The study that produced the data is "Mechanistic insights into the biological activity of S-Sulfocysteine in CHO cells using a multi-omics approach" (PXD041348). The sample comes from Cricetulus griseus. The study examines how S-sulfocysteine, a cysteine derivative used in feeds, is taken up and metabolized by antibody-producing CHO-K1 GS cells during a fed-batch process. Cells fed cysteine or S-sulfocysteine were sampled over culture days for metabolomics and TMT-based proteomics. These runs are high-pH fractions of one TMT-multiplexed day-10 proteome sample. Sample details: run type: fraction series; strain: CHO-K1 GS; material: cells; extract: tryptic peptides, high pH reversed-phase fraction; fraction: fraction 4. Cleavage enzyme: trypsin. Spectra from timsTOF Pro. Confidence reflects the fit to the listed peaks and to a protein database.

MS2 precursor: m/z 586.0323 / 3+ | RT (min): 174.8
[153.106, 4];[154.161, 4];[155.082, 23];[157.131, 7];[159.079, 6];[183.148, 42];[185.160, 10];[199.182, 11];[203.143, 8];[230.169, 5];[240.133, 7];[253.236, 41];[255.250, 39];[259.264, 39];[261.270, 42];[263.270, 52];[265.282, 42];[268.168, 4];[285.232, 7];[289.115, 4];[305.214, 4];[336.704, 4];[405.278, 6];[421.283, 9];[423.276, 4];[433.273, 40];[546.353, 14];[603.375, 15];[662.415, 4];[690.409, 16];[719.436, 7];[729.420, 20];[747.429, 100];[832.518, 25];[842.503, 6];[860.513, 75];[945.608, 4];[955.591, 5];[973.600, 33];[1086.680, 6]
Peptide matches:
  [+304.2071]-QLGSGLLLVTGPLAL (prob. 99%)
Mods: a TMTpro tag on the N-terminus | Chemical formula: C75[13C]7H143N17[15N]2O22 | Cleavage: one end was not made by the enzyme | Residues whose order the peaks leave open: V9-L15
Fragment assignments: b5 = 747.429 | b6 = 860.513 | b1 = 433.273 | b7 = 973.600 | a6 = 832.518 | int GP = 155.082 | b5-H2O = 729.420 | b4 = 690.409 | b3 = 603.375 | b2 = 546.353 | a5 = 719.436 | b6-H2O = 842.503 | a1 = 405.278 | b8 = 1086.680 | b7-H2O = 955.591 | a7 = 945.608 | a4 = 662.415 | cleaved tag = 305.214